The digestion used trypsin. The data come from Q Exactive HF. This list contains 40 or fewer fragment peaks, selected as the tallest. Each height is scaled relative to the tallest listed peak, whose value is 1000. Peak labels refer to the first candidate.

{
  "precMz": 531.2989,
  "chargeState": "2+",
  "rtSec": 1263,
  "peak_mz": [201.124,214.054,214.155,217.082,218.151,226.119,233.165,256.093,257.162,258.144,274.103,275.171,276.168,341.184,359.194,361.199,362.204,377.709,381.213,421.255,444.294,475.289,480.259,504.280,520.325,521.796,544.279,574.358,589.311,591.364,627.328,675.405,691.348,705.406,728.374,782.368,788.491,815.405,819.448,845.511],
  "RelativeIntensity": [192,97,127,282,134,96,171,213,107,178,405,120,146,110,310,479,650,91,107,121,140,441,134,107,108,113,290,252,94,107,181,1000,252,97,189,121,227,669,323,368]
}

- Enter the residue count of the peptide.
  Its length is 10 residues.

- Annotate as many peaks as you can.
  275.171: y2
362.204: y3
475.289: y4
574.358: y5
675.405: y6
788.491: y7
845.511: y8
217.082: b2
274.103: b3
257.162: y2-18
258.144: y2-17
256.093: b3-18
201.124: internal TV

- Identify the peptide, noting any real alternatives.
  SEGITVLSQK (very high)
Looks chimeric with: TM(+15.99)STFAFSR, charge 2, m/z 532.25; its peaks: y4 480.259, y5 627.328, y6 728.374, y7 815.405